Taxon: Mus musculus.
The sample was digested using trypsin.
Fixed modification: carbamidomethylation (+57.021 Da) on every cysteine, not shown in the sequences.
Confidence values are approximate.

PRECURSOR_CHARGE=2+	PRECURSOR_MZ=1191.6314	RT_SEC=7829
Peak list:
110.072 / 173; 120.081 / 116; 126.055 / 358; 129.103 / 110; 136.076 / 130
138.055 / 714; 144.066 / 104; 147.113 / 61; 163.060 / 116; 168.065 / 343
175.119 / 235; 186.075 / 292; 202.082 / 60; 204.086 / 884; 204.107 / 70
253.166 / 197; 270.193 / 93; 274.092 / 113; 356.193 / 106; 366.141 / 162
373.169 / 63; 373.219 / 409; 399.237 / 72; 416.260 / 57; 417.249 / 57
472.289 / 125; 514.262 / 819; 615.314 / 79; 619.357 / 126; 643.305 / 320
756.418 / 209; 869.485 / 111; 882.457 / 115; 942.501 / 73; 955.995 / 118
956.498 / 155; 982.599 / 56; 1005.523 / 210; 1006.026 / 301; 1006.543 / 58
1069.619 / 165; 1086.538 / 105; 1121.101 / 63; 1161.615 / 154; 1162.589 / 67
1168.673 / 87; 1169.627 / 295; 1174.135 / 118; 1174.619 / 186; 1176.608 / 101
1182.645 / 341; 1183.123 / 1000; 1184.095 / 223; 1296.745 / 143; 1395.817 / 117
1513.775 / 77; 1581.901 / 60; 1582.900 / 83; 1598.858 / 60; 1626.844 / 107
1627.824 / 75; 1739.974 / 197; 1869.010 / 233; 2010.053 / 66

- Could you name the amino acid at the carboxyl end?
  Arginine, written R.

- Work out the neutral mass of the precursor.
  Computed: 2381.248 Da. Method: (m/z − 1.00728) × 2.

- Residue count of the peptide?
  Its length is 20 residues.

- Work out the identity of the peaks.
  - 110.072: H immonium
- 120.081: F immonium
- 175.119: y1
- 253.166: b2-NH3
- 270.193: b2
- 356.193: y3-NH3
- 373.219: y3
- 399.237: b3
- 472.289: y4
- 514.262: b4
- 615.314: a5
- 619.357: y5
- 643.305: b5
- 756.418: y6
- 869.485: y7
- 882.457: b15^2+
- 955.995: b16^2+
- 956.498: b16^2+ M+1
- 982.599: y8
- 1005.523: b17^2+
- 1006.026: b17^2+ M+1
- 1069.619: y9
- 1086.538: b9
- 1168.673: y10
- 1182.645: prec-H2O^2+
- 1183.123: prec-NH3^2+
- 1296.745: y11
- 1395.817: y12
- 1513.775: b13
- 1581.901: y13
- 1582.900: y13 M+1
- 1598.858: a14
- 1626.844: b14
- 1739.974: y15
- 1869.010: y16
- 2010.053: b17

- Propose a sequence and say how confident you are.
  LREDEGTWVQVSLLHFVPTR
How sure: very high

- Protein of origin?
  Myelin-associated glycoprotein (Mag, P20917), residues 189 to 208.

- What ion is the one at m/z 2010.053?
  The annotation at m/z 2010.053 is b17, which stands for the first 17 residues (LREDEGTWVQVSLLHFV), charge 1+.

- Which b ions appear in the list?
  b2, b3, b4, b5, b9, b13, b14, b15, b16 and b17.